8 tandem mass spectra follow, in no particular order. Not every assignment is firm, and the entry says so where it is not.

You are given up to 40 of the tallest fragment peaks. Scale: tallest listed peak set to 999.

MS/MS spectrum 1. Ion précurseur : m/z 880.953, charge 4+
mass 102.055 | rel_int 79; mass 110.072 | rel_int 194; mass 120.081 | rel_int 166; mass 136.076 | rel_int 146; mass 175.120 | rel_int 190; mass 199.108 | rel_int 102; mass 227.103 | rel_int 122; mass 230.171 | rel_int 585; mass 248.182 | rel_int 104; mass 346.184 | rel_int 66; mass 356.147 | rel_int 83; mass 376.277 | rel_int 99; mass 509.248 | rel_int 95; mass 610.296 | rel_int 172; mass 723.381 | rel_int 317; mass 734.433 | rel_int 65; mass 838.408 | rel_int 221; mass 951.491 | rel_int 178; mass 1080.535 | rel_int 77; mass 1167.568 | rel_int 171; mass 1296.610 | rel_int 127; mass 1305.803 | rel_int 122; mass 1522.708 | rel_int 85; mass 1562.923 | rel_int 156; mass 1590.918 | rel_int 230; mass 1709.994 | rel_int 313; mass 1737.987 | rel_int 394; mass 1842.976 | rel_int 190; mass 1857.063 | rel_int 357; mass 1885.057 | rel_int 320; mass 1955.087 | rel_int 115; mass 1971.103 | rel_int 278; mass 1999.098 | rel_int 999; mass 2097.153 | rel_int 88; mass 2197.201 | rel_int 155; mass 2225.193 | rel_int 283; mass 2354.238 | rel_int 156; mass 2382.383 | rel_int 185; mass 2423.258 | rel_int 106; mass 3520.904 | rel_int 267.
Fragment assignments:
102.06,immonium E
120.08,immonium F
136.08,immonium Y
175.12,y1
199.11,int(PE-CO)
227.10,int(PE)
230.17,whole tag
346.18,y3
356.15,int(PEE)
509.25,y4
610.30,y5
723.38,y6
838.41,y7
951.49,y8
1080.54,y9
1167.57,y10
1296.61,y11
1305.80,b5
1522.71,y13
1562.92,a8
1590.92,b8
1709.99,a9
1737.99,b9
1857.06,a10
1885.06,b10
1971.10,a11
1999.10,b11
2197.20,a13
2225.19,b13
2354.24,b14
2423.26,b15-H2O
Sequence: [+229.1629]-MM[+15.9949]T[-18.0106]K[+229.1629]K[+229.1629]PGMFFNPEESELDLTYGNR
Reliability: 75%
Other candidates: [+229.1629]-M[+15.9949]MT[-18.0106]K[+229.1629]K[+229.1629]PGMFFNPEESELDLTYGNR (confidence 10%)

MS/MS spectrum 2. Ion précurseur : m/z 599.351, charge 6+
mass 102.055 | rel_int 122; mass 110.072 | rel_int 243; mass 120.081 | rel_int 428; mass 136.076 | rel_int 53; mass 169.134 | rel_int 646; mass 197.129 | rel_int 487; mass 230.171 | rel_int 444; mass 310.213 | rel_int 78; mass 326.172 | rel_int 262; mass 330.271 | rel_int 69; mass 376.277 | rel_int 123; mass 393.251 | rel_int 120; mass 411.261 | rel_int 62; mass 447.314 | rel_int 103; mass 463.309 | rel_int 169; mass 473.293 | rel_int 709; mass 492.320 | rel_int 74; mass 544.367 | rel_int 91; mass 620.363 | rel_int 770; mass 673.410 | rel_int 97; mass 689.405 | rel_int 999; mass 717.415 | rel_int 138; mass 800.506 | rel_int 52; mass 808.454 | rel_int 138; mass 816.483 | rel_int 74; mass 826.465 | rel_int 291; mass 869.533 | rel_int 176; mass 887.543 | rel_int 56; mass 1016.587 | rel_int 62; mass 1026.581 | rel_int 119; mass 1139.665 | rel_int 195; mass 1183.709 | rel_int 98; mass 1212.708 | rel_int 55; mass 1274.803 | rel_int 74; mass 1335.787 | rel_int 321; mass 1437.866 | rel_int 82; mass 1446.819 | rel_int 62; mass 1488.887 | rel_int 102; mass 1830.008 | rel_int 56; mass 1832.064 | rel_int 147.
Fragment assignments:
102.06,immonium E
110.07,immonium H
120.08,immonium F
169.13,int(PV-CO)
197.13,int(PV)
230.17,whole tag
310.21,int(PVL)
326.17,int(PVE)
330.27,a1
376.28,y1
411.26,int(PVLT)
463.31,y2
473.29,b2
544.37,int(SVK[+229.1629])
620.36,b3
673.41,int(ESVK[+229.1629])
689.41,y4
717.42,b4
808.45,y5-H2O
816.48,b5
826.47,y5
869.53,int(PVESVK[+229.1629])
1026.58,y7
1139.67,y8
1335.79,y10
1446.82,y11-H2O
1488.89,b9
1832.06,b12
Sequence: K[+229.1629]DFPVESVK[+229.1629]LTEVPVEPVLTVHPESK[+229.1629]
Reliability: 60%
Other candidates: [+229.1629]-KDFPVESVK[+229.1629]LTEVPVEPVLTVHPESK[+229.1629] (confidence 40%)

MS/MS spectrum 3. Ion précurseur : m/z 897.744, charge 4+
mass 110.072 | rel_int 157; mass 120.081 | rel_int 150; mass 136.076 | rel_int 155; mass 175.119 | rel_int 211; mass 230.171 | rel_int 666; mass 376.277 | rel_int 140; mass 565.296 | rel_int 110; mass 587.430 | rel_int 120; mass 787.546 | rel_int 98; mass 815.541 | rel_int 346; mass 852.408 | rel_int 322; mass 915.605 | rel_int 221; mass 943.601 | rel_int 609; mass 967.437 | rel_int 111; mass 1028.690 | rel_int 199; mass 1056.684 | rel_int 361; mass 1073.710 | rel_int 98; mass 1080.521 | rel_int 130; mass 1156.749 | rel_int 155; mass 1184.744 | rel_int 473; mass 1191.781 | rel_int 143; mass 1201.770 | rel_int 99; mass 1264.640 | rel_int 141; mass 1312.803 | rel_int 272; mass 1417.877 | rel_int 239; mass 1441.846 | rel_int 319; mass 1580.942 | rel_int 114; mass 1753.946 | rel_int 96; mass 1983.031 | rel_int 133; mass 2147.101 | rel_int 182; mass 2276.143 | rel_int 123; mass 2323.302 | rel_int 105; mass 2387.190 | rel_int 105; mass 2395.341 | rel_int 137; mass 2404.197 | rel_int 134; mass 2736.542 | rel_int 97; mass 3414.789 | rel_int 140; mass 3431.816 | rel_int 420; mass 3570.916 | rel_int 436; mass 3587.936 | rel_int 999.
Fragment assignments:
136.08,immonium Y
175.12,y1
230.17,whole tag
565.30,y5
587.43,b1
787.55,a3
815.54,b3
852.41,y8
915.61,a4
943.60,b4
967.44,y9
1028.69,a5
1056.68,b5
1080.52,y10
1156.75,a6
1184.74,b6
1264.64,y12
1312.80,b7
1441.85,b8
1983.03,y16
2323.30,b13
Sequence: [+229.1629]-K[+229.1629]VEQLQQEYTEMK[+229.1629]ALLDASETTSTR as its M+1 isotope
Reliability: 90%

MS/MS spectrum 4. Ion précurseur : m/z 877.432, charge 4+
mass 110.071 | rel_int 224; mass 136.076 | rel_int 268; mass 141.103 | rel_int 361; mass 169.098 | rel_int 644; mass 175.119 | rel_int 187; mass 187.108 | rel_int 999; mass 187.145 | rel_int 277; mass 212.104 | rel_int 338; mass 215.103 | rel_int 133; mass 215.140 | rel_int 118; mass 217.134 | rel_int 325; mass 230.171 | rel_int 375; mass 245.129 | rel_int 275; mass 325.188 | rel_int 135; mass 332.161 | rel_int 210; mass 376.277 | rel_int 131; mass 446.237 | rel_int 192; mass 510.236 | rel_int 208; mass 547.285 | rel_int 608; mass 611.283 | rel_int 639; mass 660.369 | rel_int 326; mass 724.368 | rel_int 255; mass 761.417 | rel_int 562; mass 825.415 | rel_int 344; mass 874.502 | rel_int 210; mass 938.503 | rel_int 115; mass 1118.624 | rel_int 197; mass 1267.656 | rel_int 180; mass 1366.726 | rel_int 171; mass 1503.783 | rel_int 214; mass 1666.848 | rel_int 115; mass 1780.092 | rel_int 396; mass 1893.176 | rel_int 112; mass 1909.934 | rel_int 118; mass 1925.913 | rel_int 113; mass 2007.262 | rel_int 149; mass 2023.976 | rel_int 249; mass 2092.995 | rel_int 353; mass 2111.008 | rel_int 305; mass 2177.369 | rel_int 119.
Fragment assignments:
110.07,immonium H
136.08,immonium Y
175.12,y1
187.11,a2
212.10,y3²⁺
215.10,b2
230.17,whole tag
332.16,int(PAY)
446.24,y4-CH4SO
510.24,y4
547.29,y5-CH4SO
611.28,y5
660.37,y6-CH4SO
724.37,y6
761.42,y7-CH4SO
825.42,y7
874.50,y8-CH4SO
938.50,y8
1118.62,y10-CH4SO
Sequence: DVPAYSQDTFK[+229.1629]VHYENNSPFLTITSM[+15.9949]TR
Reliability: 90%

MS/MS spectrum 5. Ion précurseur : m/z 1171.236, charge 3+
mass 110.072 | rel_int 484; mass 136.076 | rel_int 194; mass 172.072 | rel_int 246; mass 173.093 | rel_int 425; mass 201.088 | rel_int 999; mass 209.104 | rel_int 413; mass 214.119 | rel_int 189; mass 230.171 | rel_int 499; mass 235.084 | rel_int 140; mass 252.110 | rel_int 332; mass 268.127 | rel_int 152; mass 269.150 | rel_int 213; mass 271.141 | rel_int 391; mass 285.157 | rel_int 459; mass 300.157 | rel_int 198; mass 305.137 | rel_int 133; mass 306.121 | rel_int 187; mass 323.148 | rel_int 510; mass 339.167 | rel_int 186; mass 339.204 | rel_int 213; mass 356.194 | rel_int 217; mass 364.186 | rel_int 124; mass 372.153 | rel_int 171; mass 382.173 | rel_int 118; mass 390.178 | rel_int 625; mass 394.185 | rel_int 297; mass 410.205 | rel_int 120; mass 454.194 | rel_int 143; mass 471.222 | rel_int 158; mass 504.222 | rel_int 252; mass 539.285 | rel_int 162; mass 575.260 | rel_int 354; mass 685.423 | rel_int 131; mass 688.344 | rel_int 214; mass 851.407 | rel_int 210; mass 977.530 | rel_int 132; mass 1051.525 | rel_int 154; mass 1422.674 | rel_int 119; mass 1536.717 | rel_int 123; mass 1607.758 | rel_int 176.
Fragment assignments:
110.07,immonium H
136.08,immonium Y
172.07,int(NG)
173.09,a2
201.09,b2
209.10,int(HA)
214.12,int(VN)
230.17,whole tag
252.11,int(NH)
271.14,int(VNG)
285.16,int(NGL)
300.16,b3
323.15,int(ANH)
356.19,int(NGLA)
364.19,int(SLY)
390.18,y3
394.19,int(ANHA)
454.19,b5-NH3
471.22,b5
504.22,y4
575.26,y5
688.34,y6
851.41,y7
1051.53,y9
Sequence: AEVNGLAAQGK[+229.1629]YEGSGEDGGAAAQSLYIANHAY
Reliability: 90%

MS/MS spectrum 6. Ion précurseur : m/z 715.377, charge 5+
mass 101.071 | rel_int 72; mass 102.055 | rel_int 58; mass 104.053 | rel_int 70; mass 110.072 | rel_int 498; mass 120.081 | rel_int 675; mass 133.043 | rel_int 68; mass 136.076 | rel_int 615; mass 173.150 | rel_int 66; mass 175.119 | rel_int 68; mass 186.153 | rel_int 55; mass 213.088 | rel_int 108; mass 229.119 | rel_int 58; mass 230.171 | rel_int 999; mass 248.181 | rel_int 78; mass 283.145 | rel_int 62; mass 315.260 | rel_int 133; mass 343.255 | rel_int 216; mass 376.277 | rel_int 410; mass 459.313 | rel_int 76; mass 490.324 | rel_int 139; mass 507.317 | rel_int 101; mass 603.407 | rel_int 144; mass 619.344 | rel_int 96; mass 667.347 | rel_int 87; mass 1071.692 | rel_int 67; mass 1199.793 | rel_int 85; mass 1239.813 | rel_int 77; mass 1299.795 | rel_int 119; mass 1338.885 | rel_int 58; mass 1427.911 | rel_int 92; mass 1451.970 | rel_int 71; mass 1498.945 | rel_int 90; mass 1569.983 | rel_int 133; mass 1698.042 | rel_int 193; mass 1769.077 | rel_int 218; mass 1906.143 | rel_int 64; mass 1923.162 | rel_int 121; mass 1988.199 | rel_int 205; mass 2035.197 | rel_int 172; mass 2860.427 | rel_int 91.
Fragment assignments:
101.07,immonium Q
102.06,immonium E
104.05,immonium M
110.07,immonium H
120.08,immonium F
133.04,immonium C(cam)
136.08,immonium Y
213.09,int(PD)
229.12,int(VE)
230.17,whole tag
315.26,a1
343.26,b1
376.28,y1
490.32,b2
507.32,y2
603.41,b3
667.35,y3
1199.79,b7
1427.91,b9
1498.95,b10
1569.98,b11
1698.04,b12
1769.08,b13
1906.14,b14
Sequence: [+229.1629]-IFIPAK[+229.1629]AVEAAQAHQMAPDM[+15.9949]FYC[+57.0215]MK[+229.1629] as its M+1 isotope
Reliability: 60%
Other candidates: [+229.1629]-IFIPAK[+229.1629]AVEAAQAHQM[+15.9949]APDMFYC[+57.0215]MK[+229.1629] as its M+1 isotope (confidence 35%)

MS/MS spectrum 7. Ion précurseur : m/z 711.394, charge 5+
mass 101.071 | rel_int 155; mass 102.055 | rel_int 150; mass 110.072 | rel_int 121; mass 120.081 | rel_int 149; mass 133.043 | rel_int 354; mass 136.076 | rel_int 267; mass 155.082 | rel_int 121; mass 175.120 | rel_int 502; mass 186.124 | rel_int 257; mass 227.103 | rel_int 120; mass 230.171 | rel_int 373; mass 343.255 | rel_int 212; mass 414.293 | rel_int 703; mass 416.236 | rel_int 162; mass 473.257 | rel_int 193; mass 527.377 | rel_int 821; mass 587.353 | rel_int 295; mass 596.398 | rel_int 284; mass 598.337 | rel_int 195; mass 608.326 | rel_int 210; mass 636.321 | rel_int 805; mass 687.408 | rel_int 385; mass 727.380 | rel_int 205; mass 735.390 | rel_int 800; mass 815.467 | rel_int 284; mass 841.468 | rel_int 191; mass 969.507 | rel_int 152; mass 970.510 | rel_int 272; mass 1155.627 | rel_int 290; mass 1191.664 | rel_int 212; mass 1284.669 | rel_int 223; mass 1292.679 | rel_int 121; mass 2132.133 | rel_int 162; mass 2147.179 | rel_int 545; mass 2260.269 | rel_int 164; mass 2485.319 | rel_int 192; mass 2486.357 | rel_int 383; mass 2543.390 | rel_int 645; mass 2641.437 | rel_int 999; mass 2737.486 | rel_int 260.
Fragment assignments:
101.07,immonium Q
102.06,immonium E
110.07,immonium H
133.04,immonium C(cam)
155.08,int(PG)
175.12,y1
227.10,int(PE)
230.17,whole tag
343.26,b1
414.29,b2
527.38,b3
587.35,y5
687.41,b4
815.47,b5
1191.66,y10
1292.68,b10
2147.18,y15
2260.27,y16
2486.36,y18
2543.39,y19
2737.49,y21
Sequence: [+229.1629]-LALC[+57.0215]QPPGPELPK[+229.1629]WWEPVRHDGELLR as its M+1 isotope
Reliability: 90%

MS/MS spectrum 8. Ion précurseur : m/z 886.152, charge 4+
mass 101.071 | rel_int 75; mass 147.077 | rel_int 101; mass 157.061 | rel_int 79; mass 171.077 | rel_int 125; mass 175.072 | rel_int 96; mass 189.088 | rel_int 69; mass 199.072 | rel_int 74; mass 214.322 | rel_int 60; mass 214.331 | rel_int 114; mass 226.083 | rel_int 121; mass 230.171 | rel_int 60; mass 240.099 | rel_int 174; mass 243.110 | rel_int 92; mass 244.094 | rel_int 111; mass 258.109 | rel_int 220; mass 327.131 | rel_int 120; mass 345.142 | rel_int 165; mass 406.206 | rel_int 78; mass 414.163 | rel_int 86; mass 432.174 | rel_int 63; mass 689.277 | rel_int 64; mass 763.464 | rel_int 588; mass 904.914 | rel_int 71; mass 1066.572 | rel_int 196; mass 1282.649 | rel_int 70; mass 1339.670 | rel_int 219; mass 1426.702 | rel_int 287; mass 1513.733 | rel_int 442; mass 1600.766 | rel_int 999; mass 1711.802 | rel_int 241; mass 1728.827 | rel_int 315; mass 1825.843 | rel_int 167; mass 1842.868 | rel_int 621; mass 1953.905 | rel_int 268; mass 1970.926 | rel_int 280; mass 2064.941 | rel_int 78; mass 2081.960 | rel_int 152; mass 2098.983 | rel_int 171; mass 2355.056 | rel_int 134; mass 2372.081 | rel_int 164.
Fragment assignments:
101.07,immonium Q
147.08,a2
157.06,b2-H2O
171.08,int(ST-H2O)
175.07,b2
189.09,int(ST)
230.17,whole tag
240.10,int(EQ-H2O)
243.11,int(QN)
244.09,b3-H2O
258.11,int(EQ)
345.14,b4-H2O
406.21,y4
432.17,b5-H2O
763.46,y5
1066.57,y8
1282.65,y10
1339.67,y11
1426.70,y12
1513.73,y13
1600.77,y14
1711.80,y15-NH3
1728.83,y15
1825.84,y16-NH3
1842.87,y16
1953.91,y17-NH3
1970.93,y17
2081.96,y18-NH3
2098.98,y18
2355.06,y21-NH3
2372.08,y21
Sequence: SSSTSSSTVTSSAGSEQQNQSSSGSESTDK[+229.1629]GSSR
Reliability: 90%

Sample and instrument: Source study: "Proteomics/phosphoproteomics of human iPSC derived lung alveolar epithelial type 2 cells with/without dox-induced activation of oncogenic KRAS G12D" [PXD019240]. Source organism: Homo sapiens. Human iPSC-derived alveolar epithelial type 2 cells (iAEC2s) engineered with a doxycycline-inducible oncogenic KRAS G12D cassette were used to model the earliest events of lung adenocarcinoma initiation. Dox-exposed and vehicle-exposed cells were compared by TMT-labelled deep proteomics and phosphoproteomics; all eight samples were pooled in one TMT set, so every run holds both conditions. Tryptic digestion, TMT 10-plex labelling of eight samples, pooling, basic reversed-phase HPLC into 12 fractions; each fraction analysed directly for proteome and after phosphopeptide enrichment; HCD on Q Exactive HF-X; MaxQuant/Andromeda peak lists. Peptides were produced with trypsin as the protease. The experiment used Q Exactive HF-X as its mass spectrometer. Multiply charged fragments may be listed at their singly charged m/z, since the data were charge-deconvoluted.